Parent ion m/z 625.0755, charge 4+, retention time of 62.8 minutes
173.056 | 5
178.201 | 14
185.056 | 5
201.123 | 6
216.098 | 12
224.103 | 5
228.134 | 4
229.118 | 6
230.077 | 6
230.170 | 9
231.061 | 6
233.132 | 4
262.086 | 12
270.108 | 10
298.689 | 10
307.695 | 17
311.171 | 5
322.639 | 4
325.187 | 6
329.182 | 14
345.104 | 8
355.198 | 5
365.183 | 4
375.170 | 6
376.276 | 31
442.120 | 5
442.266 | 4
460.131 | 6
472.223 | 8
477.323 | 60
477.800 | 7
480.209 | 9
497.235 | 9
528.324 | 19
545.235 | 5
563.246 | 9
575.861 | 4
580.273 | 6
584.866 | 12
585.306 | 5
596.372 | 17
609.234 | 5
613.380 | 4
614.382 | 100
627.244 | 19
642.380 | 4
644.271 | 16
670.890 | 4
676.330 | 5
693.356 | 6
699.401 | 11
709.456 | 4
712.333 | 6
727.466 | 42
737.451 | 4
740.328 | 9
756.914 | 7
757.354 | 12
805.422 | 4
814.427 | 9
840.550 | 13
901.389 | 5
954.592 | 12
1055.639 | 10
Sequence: DGPLNM[+15.9949]ILDDGGDLTNLIHTK[+229.1629] (confident)
Molecular formula: C104[13C]4H178N27[15N]O37S
Precursor mass error: -0.2 ppm
Bonds covered: 18 of 20
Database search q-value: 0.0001
Peak annotations: 376.276 is y1, 477.323 is y2, 614.382 is y3, 307.695 is y3 2+, 727.466 is y4, 840.550 is y5, 954.592 is y6, 477.800 is y6 2+, 1055.639 is y7, 528.324 is y7 2+, 584.866 is y8 2+, 642.380 is y9 2+, 670.890 is y10 2+, 699.401 is y11 2+, 756.914 is y12 2+, 814.427 is y13 2+, 173.056 is b2, 270.108 is b3, 497.235 is b5, 644.271 is b6, 757.354 is b7, 596.372 is y3-H2O, 298.689 is y3-H2O 2+, 709.456 is y4-H2O, 575.861 is y8-H2O 2+, 805.422 is y13-H2O 2+, 365.183 is b4-H2O, 480.209 is b5-NH3, 580.273 is b6-CH4SO, 627.244 is b6-NH3, 693.356 is b7-CH4SO, 740.328 is b7-NH3, 201.123 is int. LD-CO, 216.098 is int. TN, 228.134 is int. LN, 229.118 is int. LD, 230.077 is int. DGG, 231.061 is int. DD, 262.086 is int. NM[+15.9949], 311.171 is int. LTN-H2O, 325.187 is int. PLN, 329.182 is int. LTN, 345.104 is int. DDGG, 375.170 is int. LNM[+15.9949], 442.266 is int. LTNL, 472.223 is int. PLNM[+15.9949], 585.306 is int. PLNM[+15.9949]I, 230.170 is whole tag

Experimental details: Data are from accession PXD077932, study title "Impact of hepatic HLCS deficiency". organism=Mus musculus. Experimental condition: run type: fraction series; material: liver; genotype: Hlcs floxed; time: 24 h fasted; tmt mix: eGFP-injected control and iCre-injected Hlcs liver knockout; fraction: 1. The sample was digested using trypsin. How were the spectra acquired? On Orbitrap Fusion Lumos, using HCD.